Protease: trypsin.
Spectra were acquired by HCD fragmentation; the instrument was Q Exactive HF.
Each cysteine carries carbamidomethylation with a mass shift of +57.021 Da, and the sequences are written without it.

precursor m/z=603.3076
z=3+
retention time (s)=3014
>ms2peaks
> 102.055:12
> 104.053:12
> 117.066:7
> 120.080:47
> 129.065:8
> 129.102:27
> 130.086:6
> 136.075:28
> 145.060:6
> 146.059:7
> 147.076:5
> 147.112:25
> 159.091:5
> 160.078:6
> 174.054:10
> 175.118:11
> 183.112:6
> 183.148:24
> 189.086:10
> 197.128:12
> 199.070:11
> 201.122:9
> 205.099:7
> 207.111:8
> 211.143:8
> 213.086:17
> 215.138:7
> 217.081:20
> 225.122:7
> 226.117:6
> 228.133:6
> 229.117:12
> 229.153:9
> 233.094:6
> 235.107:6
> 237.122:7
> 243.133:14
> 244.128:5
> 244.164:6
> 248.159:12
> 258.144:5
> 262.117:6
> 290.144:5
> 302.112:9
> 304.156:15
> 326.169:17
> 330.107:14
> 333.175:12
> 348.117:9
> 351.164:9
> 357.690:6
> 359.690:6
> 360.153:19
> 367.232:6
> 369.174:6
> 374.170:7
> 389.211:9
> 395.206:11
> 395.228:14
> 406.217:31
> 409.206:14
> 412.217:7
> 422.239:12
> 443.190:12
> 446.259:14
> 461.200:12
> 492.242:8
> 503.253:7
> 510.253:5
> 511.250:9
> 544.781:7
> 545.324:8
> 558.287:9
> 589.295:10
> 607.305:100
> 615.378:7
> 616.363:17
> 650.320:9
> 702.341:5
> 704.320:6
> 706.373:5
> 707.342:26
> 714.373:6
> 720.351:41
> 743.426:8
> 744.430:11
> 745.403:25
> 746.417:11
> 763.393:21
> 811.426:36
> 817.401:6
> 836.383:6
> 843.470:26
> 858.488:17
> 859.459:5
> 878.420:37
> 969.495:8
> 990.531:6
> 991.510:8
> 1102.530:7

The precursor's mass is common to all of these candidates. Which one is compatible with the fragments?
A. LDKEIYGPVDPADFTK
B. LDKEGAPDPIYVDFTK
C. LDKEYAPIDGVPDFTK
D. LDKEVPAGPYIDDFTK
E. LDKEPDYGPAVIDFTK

Answer C: LDKEYAPIDGVPDFTK. The b and y ion matches total 6 for A, 6 for B, 17 for C, 6 for D and 6 for E.

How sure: confident
Fragment assignments: immonium E 102.06 | immonium F 120.08 | y1-H2O+ 129.10 | y1-NH3+ 130.09 | immonium Y 136.08 | y1+ 147.11 | a2+ 201.12 | b2+ 229.12 | y2+ 248.16 | y5++ 304.16 | internal PID 326.17 | internal PDF 360.15 | internal DGVP 369.17 | y3+ 395.23 | b7++ 409.21 | internal EYAP 461.20 | y4-H2O+ 492.24 | y4+ 510.25 | y10++ 544.78 | y5-H2O+ 589.30 | y5+ 607.31 | b6-H2O+ 702.34 | y6+ 706.37 | b13++ 707.34 | b6+ 720.35 | y7+ 763.39 | b7+ 817.40 | y8+ 878.42 | y9+ 991.51 | b10+ 1102.53